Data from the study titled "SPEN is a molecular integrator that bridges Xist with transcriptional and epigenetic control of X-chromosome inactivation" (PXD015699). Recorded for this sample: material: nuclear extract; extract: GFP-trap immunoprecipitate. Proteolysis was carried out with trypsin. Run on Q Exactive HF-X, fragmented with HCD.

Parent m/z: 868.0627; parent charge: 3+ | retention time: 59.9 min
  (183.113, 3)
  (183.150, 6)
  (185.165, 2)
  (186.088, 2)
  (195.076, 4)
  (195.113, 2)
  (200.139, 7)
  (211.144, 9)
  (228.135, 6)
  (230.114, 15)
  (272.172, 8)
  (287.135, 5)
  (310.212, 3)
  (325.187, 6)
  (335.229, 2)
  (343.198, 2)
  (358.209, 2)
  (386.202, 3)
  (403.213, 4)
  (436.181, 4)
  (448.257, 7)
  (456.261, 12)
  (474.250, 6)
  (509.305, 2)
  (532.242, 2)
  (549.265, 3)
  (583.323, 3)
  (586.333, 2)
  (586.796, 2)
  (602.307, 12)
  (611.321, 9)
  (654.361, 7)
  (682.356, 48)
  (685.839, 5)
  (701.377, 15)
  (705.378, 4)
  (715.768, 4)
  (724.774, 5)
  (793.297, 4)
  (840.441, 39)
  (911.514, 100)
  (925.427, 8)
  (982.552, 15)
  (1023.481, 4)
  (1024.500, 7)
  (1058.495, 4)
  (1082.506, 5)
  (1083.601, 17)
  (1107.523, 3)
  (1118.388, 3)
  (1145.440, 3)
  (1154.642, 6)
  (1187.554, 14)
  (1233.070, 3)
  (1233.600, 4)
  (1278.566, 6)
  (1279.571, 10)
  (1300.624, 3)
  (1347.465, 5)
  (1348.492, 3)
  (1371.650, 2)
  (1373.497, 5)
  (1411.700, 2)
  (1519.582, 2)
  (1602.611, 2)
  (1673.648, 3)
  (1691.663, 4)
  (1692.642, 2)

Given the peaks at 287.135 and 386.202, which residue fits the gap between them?
For a gap of 99.067, the match is valine (V), with residue mass 99.068.

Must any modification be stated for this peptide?
No modifications to list.

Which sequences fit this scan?
#1 TQGVDGDHCMTSDTATAPLVQAMPR - 0.99

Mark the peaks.
272.172 is y2 +PR, 403.213 is y3 +M, 474.250 is y4 +A, 602.307 is y5 +Q, 701.377 is y6 +V, 911.514 is y8 +PL, 456.261 is y8++, 982.552 is y9 +A, 1083.601 is y10 +T, 1154.642 is y11 +A, 230.114 is b2 +TQ, 287.135 is b3 +G, 386.202 is b4 +V, 1145.440 is b11, 724.774 is b14++ +SDT, 1519.582 is b15 +A, 1691.663 is b17 +TA, 715.768 is b14-H2O++, 1602.611 is b16-H2O, 1673.648 is b17-H2O, 358.209 is a4, 183.150 is PL-CO internal, 186.088 is QG internal, 200.139 is VQ-CO internal, 211.144 is PL internal, 228.135 is VQ internal, 310.212 is PLV internal, 509.305 is PLVQA internal

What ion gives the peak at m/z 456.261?
m/z 456.261 corresponds to y8++, i.e. the last 8 residues (PLVQAMPR), charge 2+.

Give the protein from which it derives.
E3 ubiquitin-protein ligase TRIM35 (Trim35, Q8C006), residues 410 to 434.

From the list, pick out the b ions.
b2, b3, b4, b11, b14, b15 and b17.